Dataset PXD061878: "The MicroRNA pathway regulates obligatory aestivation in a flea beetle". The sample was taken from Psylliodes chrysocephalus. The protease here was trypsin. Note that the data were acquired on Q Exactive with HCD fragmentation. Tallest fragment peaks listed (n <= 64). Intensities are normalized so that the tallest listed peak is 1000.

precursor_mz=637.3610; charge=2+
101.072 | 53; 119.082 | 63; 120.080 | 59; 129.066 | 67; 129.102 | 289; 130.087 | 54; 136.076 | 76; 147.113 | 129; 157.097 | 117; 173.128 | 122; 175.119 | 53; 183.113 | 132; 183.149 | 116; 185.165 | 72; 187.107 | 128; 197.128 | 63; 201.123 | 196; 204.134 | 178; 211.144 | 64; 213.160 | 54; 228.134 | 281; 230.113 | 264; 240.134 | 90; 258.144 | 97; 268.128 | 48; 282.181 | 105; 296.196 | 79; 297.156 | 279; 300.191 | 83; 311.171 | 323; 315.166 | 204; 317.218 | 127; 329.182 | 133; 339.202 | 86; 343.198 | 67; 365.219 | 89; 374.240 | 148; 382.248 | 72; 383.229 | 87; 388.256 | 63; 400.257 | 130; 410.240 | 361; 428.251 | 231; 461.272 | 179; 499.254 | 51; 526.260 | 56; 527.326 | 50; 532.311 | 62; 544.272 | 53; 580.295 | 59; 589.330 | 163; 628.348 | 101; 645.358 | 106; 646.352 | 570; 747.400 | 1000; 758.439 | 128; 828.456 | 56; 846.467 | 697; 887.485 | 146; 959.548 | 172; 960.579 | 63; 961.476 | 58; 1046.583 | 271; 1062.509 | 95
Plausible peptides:
  GAVSLVTGGASGLGK	secure
Elemental formula: C54H96N16O19
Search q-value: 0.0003
Protein's organism: Psylliodes chrysocephalus
Peak labels: y1 (147.11); y2 (204.13); y3 (317.22); y4 (374.24); y5 (461.27); y6 (532.31); y7 (589.33); y8 (646.35); y9 (747.40); y10 (846.47); y11 (959.55); y12 (1046.58); b2 (129.07); b3 (228.13); b4 (315.17); b5 (428.25); y1-H2O (129.10); y1-NH3 (130.09); y2-NH3 (187.11); y3-NH3 (300.19); y10-H2O (828.46); b4-H2O (297.16); b5-H2O (410.24); a2 (101.07); a5 (400.26); p-H2O^2 (628.35); internal-SL-CO (173.13); internal-SL-H2O (183.11); internal-LV-CO (185.17); internal-SL (201.12); internal-LV (213.16); internal-AVS-H2O (240.13); internal-AVS (258.14); internal-ASGL (329.18)